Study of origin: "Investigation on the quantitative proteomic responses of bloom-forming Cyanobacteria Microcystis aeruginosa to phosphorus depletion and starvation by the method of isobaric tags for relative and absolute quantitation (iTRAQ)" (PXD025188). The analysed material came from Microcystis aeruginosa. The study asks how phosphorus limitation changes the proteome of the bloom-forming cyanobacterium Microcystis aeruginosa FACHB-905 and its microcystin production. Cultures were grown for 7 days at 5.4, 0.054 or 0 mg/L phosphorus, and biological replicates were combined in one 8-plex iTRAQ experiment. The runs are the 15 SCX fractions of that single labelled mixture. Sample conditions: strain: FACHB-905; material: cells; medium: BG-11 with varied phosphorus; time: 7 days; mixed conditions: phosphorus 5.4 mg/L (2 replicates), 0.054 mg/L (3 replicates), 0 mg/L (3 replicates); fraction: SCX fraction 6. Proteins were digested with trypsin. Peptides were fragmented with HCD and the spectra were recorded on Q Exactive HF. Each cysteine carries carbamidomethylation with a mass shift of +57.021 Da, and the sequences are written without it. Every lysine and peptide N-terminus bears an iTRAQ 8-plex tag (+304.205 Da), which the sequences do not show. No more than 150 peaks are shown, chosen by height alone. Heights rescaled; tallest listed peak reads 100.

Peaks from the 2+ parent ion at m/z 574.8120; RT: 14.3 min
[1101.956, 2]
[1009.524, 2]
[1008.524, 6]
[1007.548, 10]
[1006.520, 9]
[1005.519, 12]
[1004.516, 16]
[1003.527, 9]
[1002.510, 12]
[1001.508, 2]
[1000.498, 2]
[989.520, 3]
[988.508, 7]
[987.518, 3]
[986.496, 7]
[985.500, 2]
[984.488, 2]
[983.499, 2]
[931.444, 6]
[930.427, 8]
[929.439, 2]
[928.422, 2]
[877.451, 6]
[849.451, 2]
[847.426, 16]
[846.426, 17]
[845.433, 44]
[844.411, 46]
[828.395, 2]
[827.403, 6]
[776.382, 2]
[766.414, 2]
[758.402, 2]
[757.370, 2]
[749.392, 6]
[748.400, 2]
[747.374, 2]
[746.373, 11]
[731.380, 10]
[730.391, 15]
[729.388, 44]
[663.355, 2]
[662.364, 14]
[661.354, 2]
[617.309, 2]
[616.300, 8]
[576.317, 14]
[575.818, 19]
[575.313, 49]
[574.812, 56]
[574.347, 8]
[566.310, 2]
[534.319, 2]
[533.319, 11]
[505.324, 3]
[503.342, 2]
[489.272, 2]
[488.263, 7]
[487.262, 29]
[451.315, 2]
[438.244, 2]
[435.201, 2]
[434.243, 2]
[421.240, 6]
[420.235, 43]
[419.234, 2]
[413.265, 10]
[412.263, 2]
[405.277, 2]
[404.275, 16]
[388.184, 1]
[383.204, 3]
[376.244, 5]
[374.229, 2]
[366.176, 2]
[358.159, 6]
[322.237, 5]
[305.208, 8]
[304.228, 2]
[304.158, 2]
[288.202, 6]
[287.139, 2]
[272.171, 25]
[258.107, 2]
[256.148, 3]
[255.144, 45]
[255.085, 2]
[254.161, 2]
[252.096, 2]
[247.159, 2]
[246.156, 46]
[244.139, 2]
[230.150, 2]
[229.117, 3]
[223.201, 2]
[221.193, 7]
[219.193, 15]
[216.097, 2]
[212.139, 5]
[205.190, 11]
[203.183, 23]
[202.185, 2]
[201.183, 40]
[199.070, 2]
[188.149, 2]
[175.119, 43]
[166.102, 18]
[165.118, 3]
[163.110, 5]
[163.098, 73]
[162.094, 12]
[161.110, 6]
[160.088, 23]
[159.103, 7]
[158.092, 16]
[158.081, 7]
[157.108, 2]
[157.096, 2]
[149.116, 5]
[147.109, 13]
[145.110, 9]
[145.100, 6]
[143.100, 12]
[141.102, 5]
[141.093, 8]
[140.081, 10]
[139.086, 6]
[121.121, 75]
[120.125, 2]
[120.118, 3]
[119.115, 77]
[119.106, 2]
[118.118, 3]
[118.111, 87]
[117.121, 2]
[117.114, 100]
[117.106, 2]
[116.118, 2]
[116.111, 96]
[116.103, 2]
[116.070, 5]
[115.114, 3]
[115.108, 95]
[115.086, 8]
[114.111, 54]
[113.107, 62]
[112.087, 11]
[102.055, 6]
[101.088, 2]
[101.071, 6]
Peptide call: DLESQPR
Posterior probability: 98%
Precursor error: -4.0 ppm
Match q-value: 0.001
From protein: Dynamin N-terminal domain-containing protein (MAE_23950, B0JH65)
Organism: Microcystis aeruginosa
Neutral mass: 1147.609 Da
Residues whose order the peaks leave open: none
Peaks accounted for: 117.11 [reporter], 116.11 [reporter], 115.11 [reporter], 118.11 [reporter], 119.12 [reporter], 121.12 [reporter], 113.11 [reporter], 574.81 [p++], 114.11 [reporter], 575.31 [p++ iso1], 255.14 [y2-NH3], 729.39 [y6], 420.24 [b1], 175.12 [y1], 487.26 [y4], 272.17 [y2], 575.82 [p++ iso2], 158.09 [y1-NH3], 730.39 [y6 iso1], 576.32 [p++ iso3], 662.36 [b3], 533.32 [b2], 112.09 [immonium R-NH3], 731.38 [b4-H2O], 616.30 [y5], 488.26 [y4 iso1], 102.06 [immonium E], 421.24 [b1 iso1], 749.39 [b4], 877.45 [b5], 101.07 [immonium Q], 120.12 [reporter], 118.12 [reporter], 383.20 [y3-NH3], 256.15 [y2-NH3 iso1], 505.32 [a2], 115.11 [reporter], 116.10 [reporter], 117.11 [reporter], 119.11 [reporter], 254.16 [y2-H2O], 244.14 [y4++], 534.32 [b2 iso1], 117.12 [reporter], 116.12 [reporter], 566.31 [p-NH3++], 157.11 [y1-H2O]